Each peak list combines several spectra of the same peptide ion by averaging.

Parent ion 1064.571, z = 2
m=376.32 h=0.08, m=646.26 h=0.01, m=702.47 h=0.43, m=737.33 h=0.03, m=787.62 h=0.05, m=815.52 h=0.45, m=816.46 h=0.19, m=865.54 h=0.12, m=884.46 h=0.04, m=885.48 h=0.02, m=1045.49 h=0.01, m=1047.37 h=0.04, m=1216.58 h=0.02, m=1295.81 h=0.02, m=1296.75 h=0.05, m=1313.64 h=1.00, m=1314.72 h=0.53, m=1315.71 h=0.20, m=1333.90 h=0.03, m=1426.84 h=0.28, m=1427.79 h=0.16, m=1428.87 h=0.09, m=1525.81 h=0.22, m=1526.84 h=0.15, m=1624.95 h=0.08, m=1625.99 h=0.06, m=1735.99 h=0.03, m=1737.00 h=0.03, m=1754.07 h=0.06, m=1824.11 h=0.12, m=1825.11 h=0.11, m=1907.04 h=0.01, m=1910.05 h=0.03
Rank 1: [iTRAQ8plex]-AQVVIPFNAFGTMAMAR
Estimated confidence: 99%
Not ruled out: nothing close
Modifications: an iTRAQ 8-plex tag on the N-terminus
Theoretical neutral mass: 2127.1276 Da
Bond coverage: 8 of 16
Protein match: Peptidyl-prolyl cis-trans isomerase CYP38, chloroplastic (CYP38, Q9SSA5)
Protein positions: 345-361
Marked peaks:
- b1, 376.32
- b4, 702.47
- y7, 737.33
- a5, 787.62
- b5, 815.52
- b5 13C, 816.46
- y8, 884.46
- y8 13C, 885.48
- y11, 1216.58
- y12-NH3, 1296.75
- y12, 1313.64
- y12 13C, 1314.72
- y13, 1426.84
- y13 13C, 1427.79
- y14, 1525.81
- y14 13C, 1526.84
- y15, 1624.95
- y15 13C, 1625.99
- y16-NH3, 1735.99
- y16-NH3 13C, 1737.00

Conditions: Taxon: Arabidopsis thaliana. MS/MS fragmentation: CID. MS2 resolution: low (0.5 m/z tolerance).